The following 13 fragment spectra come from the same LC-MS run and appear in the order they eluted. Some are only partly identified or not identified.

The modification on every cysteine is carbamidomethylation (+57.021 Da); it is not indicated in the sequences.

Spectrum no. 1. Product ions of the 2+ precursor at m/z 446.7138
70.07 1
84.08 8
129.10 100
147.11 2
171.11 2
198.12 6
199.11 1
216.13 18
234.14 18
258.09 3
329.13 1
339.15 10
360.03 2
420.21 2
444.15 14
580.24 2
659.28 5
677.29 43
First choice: SKPCADSK - 99%
Chemical formula: C35H61N11O14S
Share of listed intensity explained: 98%
Assigned peaks: 70.07 (immonium P); 84.08 (immonium K-NH3); 129.10 (y_1-H2O); 147.11 (y_1); 198.12 (b_2-H2O); 199.11 (b_2-NH3); 216.13 (b_2); 234.14 (y_2); 258.09 (int. PC); 329.13 (int. PCA); 339.15 (y_6^2+); 420.21 (y_4); 444.15 (int. PCAD); 580.24 (y_5); 659.28 (b_6); 677.29 (y_6)

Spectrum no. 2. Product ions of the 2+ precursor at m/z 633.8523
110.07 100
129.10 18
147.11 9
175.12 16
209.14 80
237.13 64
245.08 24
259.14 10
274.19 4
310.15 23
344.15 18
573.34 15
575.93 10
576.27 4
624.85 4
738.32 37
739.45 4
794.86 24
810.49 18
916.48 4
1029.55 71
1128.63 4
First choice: HVLEVDGIEVR selected as M+1 - 90%
Chemical formula: C55H92N16O18
Share of listed intensity explained: 67%
Assigned peaks: 110.07 (immonium H); 175.12 (y_1); 209.14 (a_2); 237.13 (b_2); 274.19 (y_2); 344.15 (int. EVD); 573.34 (y_5); 916.48 (y_8); 1029.55 (y_9); 1128.63 (y_10)

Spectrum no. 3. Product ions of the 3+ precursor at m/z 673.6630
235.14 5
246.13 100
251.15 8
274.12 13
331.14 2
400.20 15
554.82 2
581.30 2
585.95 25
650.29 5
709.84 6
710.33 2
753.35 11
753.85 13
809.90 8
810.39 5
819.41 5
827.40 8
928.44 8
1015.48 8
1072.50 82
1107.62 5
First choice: YVHLSPEELMTHYRDK selected as M+1 - 90%
Chemical formula: C90H136N24O27S
Share of listed intensity explained: 27%
Assigned peaks: 235.14 (a_2); 400.20 (b_3); 581.30 (y_4); 585.95 (y_14^3+); 709.84 (y_11^2+); 710.33 (b_12-H2O^2+); 753.35 (y_12^2+); 753.85 (y_12^2+ isotope); 809.90 (y_13^2+); 819.41 (y_6)

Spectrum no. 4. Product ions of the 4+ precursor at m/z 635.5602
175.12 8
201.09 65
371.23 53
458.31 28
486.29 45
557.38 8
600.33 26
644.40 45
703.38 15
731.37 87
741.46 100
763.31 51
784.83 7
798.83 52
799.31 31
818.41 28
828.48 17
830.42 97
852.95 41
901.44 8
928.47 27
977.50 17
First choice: MNVDLHCHSTASDGALSPSVLVAR selected as M+2 - 85%
Chemical formula: C105H173N33O36S2
Share of listed intensity explained: 42%
Assigned peaks: 175.12 (y_1); 371.23 (y_7^2+); 458.31 (y_4); 557.38 (y_5); 644.40 (y_6); 741.46 (y_7); 763.31 (b_14^2+); 798.83 (b_15^2+); 828.48 (y_8)

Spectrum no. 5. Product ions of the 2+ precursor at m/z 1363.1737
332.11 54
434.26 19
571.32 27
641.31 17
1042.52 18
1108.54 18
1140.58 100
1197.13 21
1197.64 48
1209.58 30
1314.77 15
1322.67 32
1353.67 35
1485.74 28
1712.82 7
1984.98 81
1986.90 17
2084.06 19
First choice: TDDLPVVGSQNLYLTGHDEVHSISK selected as M+1 - 45% / TDDLPVVGSQNLYLTGHDEVHSLSK selected as M+1 - 45%
Assigned peaks (best match): 332.11 (b_3); 434.26 (y_4); 571.32 (y_5); 641.31 (b_6); 1042.52 (y_19^2+); 1108.54 (y_10); 1140.58 (y_21^2+); 1197.13 (y_22^2+); 1197.64 (y_22^2+ isotope); 1209.58 (y_11); 1322.67 (y_12); 1353.67 (precursor-H2O^2+); 1485.74 (y_13); 1984.98 (y_18); 2084.06 (y_19)

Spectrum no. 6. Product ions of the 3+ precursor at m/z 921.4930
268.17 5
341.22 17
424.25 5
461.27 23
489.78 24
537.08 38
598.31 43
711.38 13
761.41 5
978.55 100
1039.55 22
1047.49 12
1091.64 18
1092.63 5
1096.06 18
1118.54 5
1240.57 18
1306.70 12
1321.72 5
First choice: AVASLKPGLQESEETELGPLISAQHR selected as M+2 - 90%
Chemical formula: C119H198N34O41
Share of listed intensity explained: 65%
Assigned peaks: 268.17 (int. PGL); 424.25 (b_5-H2O); 461.27 (y_8^2+); 489.78 (y_9^2+); 598.31 (y_5); 711.38 (y_6); 978.55 (y_9); 1091.64 (y_10); 1096.06 (y_20^2+); 1321.72 (y_12)

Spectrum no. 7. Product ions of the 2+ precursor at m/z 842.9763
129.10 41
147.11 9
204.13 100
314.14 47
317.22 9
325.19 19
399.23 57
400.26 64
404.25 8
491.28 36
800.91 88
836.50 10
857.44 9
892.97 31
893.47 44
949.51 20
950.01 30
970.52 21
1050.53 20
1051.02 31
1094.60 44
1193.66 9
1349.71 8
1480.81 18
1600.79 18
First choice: TRYIFVTGGVVSSLGK selected as M+1 - 90%
Chemical formula: C77H126N20O22
Share of listed intensity explained: 36%
Assigned peaks: 129.10 (y_1-H2O); 147.11 (y_1); 204.13 (y_2); 317.22 (y_3); 404.25 (y_4); 491.28 (y_5); 1094.60 (b_10); 1193.66 (b_11); 1349.71 (b_13-H2O); 1480.81 (b_14)

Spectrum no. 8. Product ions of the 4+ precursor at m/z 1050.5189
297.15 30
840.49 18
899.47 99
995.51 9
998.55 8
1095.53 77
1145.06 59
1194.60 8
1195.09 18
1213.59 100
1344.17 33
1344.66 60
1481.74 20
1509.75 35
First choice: IWEQTYVHGVPQAPMAVVGDSETTGTHIHFKPSAETFK selected as M+3 - 60%
Assigned peaks: 297.15 (int. PQA); 995.51 (b_18-NH3^2+); 1095.53 (y_20^2+); 1145.06 (y_21^2+); 1194.60 (y_22^2+); 1213.59 (b_10); 1344.17 (y_25^2+); 1509.75 (b_13)

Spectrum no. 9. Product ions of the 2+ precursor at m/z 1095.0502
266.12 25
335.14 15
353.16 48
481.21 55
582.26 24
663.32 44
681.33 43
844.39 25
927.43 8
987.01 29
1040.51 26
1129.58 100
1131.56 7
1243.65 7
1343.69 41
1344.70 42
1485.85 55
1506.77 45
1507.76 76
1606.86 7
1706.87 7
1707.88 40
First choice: SQHQTVYTIGPDDSVLDALK selected as M+2 - 90%
Chemical formula: C95H151N25O34
Share of listed intensity explained: 71%
Assigned peaks: 266.12 (int. QH); 335.14 (b_3-H2O); 353.16 (b_3); 481.21 (b_4); 582.26 (b_5); 663.32 (b_6-H2O); 681.33 (b_6); 844.39 (b_7); 927.43 (b_8-H2O); 1040.51 (b_9-H2O); 1129.58 (y_11); 1343.69 (y_13); 1506.77 (y_14); 1706.87 (y_16); 1707.88 (y_16 isotope)

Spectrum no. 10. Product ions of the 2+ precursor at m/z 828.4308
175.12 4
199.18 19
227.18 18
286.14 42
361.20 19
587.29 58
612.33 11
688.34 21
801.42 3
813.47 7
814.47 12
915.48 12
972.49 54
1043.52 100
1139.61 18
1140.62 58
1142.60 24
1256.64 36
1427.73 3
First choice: GLDINVAGNLTPEWR selected as M+1 - 85% / GLDINVAGNITPEWR selected as M+1 - 15%
Chemical formula: C73H115N21O23
Share of listed intensity explained: 71%
Assigned peaks (best match): 286.14 (b_3); 361.20 (y_2); 587.29 (y_4); 612.33 (b_6); 688.34 (y_5); 801.42 (y_6); 972.49 (y_8); 1043.52 (y_9); 1142.60 (y_10); 1256.64 (y_11)

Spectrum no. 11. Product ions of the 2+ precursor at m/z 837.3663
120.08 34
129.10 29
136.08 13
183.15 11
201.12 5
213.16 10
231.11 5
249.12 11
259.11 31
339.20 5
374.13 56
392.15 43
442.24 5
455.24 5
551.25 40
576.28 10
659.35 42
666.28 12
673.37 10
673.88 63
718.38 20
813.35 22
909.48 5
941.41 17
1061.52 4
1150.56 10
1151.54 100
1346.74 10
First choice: EFDMPLQFN(deam)NFRD - 50% / EFDMPIQFN(deam)NFRD - 50%
Assigned peaks (best match): 120.08 (immonium F); 249.12 (a_2); 259.11 (b_2-H2O); 339.20 (int. PLQ); 374.13 (b_3-H2O); 392.15 (b_3); 551.25 (y_4); 576.28 (y_9^2+); 666.28 (y_5); 813.35 (y_6); 941.41 (y_7); 1151.54 (y_9)

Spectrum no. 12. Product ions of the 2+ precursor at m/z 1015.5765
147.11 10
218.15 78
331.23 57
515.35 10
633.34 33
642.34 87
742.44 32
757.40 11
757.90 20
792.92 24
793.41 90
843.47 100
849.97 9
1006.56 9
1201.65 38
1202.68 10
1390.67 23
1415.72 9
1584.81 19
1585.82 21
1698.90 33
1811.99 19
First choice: RVEMLLTPQNTMVALLAK selected as M+2 - 90%
Chemical formula: C89H158N24O25S2
Share of listed intensity explained: 76%
Assigned peaks: 147.11 (y_1); 218.15 (y_2); 331.23 (y_3); 515.35 (y_5); 633.34 (b_11-H2O^2+); 642.34 (b_11^2+); 757.40 (b_13^2+); 757.90 (b_13^2+ isotope); 792.92 (b_14^2+); 793.41 (b_14^2+ isotope); 843.47 (b_7); 1584.81 (b_14); 1585.82 (b_14 isotope)

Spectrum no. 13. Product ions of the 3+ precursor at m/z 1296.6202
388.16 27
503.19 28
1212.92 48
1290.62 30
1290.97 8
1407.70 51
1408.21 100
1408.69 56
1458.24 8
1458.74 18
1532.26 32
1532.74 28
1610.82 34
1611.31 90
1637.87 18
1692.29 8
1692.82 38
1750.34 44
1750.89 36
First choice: SYHDYGTFTPLQVAAIAALEGDQQ(deam)CVRDIAEQYR selected as M+1 - 15% / SYHDYGTFTPLQVAAIAALEGDQ(deam)QCVRDIAEQYR selected as M+1 - 15% / SYHDYGTFTPLQVAAIAALEGDQQCVRDIAEQ(deam)YR selected as M+1 - 15% / SYHDYGTFTPLQ(deam)VAAIAALEGDQQCVRDIAEQYR selected as M+1 - 10%
Assigned peaks (best match): 388.16 (b_3); 503.19 (b_4); 1212.92 (y_32^3+); 1290.62 (precursor-NH3^3+); 1408.21 (y_25^2+); 1458.74 (y_26^2+); 1532.26 (y_27^2+); 1611.31 (y_29^2+); 1692.82 (y_30^2+); 1750.34 (y_31^2+)

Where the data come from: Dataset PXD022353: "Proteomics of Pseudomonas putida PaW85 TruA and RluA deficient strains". Sample: Pseudomonas putida KT2440. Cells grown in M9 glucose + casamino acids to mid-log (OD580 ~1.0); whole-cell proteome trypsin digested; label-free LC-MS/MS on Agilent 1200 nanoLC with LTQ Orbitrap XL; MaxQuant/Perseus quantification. Sample conditions: strain: PaW85 (KT2440 isogenic); material: whole cells; genotype: wild type; medium: M9 glucose + casamino acids; time: mid-log phase. Protein cleavage by trypsin. Measurements were performed with LTQ Orbitrap XL as the instrument.